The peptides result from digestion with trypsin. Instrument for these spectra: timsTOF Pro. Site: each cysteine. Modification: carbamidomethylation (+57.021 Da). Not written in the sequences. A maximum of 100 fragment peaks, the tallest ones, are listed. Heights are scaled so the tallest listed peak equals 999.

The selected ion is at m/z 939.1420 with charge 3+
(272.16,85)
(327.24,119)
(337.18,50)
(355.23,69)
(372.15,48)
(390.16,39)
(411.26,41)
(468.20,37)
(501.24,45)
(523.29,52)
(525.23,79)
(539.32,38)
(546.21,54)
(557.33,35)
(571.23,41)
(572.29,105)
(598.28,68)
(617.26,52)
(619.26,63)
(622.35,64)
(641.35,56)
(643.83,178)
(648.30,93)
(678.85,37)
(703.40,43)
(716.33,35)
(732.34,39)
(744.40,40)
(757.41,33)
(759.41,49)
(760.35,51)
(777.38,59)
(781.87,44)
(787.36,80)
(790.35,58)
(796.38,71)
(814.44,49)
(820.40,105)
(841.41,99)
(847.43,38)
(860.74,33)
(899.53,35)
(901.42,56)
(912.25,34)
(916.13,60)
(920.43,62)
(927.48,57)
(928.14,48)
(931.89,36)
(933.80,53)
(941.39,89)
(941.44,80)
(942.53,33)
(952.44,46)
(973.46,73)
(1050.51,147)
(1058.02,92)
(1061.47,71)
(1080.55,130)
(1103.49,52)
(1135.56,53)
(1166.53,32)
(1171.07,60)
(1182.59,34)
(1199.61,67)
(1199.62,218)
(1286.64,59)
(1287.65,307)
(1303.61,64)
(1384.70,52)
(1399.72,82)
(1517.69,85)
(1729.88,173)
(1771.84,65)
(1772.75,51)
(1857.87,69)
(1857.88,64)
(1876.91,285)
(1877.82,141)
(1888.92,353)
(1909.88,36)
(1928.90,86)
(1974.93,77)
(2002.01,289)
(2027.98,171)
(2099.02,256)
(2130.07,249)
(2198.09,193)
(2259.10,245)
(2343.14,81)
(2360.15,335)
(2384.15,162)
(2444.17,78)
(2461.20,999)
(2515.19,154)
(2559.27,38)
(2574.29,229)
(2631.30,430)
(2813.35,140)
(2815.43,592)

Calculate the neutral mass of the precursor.
Take the m/z, subtract 1.00728, multiply what remains by 3, and you get 2814.404 Da.

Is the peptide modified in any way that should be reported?
No, none.

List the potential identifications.
1. ALGITTEQLCTDLLSPNTQHVTQFK [99%]

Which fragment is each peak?
523.29 y4+ | 622.35 y5+ +V | 759.41 y6+ +H | 1199.62 y10+ | 1286.64 y11+ +S | 643.83 y11++ | 1399.72 y12+ +L | 1888.92 y16+ | 2002.01 y17+ +L | 2130.07 y18+ +Q | 2259.10 y19+ +E | 2360.15 y20+ +T | 2461.20 y21+ +T | 2574.29 y22+ +I | 1287.65 y22++ | 2631.30 y23+ +G | 355.23 b4+ | 557.33 b6+ +TT | 1303.61 b12+ | 1182.59 y10-NH3+ | 2343.14 y20-NH3+ | 2444.17 y21-NH3+ | 539.32 b6-H2O+ | 327.24 a4+ | 2815.43 p+ | 272.16 internal-GIT
Likely interfering peptide: GLEMDAVAVTEEGQPYFFKGDHVFK, charge 3, m/z 938.78; its peaks: 617.26 b6+ | 716.33 b7+ | 787.36 b8+ | 1384.70 y11+ | 1928.90 y16+ | 2027.98 y17+ | 2099.02 y18+ | 2198.09 y19+ | 2384.15 y21+ | 2515.19 y22+